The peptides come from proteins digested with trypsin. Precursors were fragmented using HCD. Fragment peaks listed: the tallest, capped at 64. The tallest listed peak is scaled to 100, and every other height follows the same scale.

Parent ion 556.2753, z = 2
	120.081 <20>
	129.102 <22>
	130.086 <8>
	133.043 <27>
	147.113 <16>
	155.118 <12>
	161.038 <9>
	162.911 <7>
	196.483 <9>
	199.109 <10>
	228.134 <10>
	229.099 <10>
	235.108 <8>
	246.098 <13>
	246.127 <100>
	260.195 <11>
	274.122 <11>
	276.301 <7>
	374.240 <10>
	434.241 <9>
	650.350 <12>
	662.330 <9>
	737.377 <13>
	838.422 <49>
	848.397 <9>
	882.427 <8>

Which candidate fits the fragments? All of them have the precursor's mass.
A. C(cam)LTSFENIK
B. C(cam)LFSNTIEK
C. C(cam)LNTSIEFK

(A)
Matched b and y ions per candidate: 7 for A, 3 for B and 3 for C.

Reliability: 99%
Fragment annotation: y(1) (147.113); y(2) (260.195); y(3) (374.240); y(5) (650.350); y(6) (737.377); y(7) (838.422); b(2) (274.122); y(1)-H2O (129.102); y(1)-NH3 (130.086); a(1) (133.043); a(2) (246.127); NI internal (228.134); SF internal (235.108); immonium F (120.081)